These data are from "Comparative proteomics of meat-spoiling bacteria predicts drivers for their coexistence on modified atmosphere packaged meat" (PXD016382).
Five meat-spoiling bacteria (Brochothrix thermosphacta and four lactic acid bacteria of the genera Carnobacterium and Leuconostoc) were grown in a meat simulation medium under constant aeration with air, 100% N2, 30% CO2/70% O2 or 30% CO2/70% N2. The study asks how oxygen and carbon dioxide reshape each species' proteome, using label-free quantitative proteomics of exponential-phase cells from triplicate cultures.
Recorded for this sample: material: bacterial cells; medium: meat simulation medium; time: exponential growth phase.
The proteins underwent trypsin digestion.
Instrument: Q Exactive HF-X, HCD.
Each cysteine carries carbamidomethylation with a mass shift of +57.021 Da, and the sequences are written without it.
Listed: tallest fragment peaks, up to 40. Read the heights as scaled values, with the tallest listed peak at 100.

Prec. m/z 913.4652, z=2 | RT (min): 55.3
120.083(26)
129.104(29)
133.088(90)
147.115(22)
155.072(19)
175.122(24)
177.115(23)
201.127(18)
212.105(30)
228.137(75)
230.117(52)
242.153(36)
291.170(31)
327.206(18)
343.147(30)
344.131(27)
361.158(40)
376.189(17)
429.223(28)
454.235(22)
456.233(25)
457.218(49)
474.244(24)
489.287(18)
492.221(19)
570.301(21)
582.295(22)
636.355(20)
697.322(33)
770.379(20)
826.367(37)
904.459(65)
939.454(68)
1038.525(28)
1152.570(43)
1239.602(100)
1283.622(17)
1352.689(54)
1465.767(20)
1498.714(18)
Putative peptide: QTMLLSNVLEDQYGSK
How sure: 0.99
Molecular formula: C78H128N20O28S | Precursor error: +12.6 ppm | Explained intensity: 67% | Cleavages seen: 13 of 15 | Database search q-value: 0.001 | From protein: Foldase protein PrsA (prsA, A0AAW9K2S6) | Protein positions: 54-69
Annotated peaks: [(147.115, "y1"), (291.170, "y3"), (454.235, "y4"), (582.295, "y5"), (697.322, "y6"), (826.367, "y7"), (939.454, "y8"), (1038.525, "y9"), (1152.570, "y10"), (1239.602, "y11"), (1352.689, "y12"), (1465.767, "y13"), (230.117, "b2"), (361.158, "b3"), (474.244, "b4"), (129.104, "y1-H2O"), (212.105, "b2-H2O"), (343.147, "b3-H2O"), (344.131, "b3-NH3"), (456.233, "b4-H2O"), (457.218, "b4-NH3"), (570.301, "b5-NH3"), (904.459, "precursor-H2O^2+"), (201.127, "int. LS"), (327.206, "int. NVL")]